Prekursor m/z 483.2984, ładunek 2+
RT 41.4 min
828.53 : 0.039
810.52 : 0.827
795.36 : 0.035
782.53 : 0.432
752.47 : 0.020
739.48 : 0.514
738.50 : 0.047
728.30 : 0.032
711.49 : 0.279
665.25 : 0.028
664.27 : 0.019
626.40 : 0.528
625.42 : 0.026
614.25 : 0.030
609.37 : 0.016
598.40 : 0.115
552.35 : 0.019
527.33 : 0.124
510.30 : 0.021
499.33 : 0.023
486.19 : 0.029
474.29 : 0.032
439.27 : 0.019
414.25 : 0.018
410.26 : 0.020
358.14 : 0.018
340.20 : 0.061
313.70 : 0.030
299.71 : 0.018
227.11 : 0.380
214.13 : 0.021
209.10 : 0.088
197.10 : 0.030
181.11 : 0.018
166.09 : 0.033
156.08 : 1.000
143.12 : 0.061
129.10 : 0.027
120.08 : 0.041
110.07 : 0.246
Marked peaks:
y_1+ +H 156.08
y_2+ +A 227.11
y_3+ +I 340.20
y_4+ +V 439.27
y_5+ +L 552.35
y_7+ +TV 752.47
b_2+ +GR 214.13
b_4+ +TV 414.25
b_5+ +L 527.33
b_6+ +V 626.40
b_6++ 313.70
b_7+ +I 739.48
b_8+ +A 810.52
y_2-H2O+ 209.10
b_2-NH3+ 197.10
b_5-NH3+ 510.30
b_6-NH3+ 609.37
a_5+ 499.33
a_6+ 598.40
a_7+ 711.49
a_8+ 782.53
parent-H2O++ 474.29
imm(H) 110.07
Likeliest peptide: GRTVLVIAH
Chance of being right: 0.99
Formula: C43H76N14O11; Monoisotopic mass: 964.5818 Da; Error: +0.5 ppm; Order taken from the database: G1-R2, T3-V4

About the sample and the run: The origin of the sample is Homo sapiens. Sample details: extract: HLA-I bound peptides (immunoprecipitation). The experiment did not involve protease digestion of the sample. Instrument: Orbitrap Fusion Lumos; fragmentation: HCD.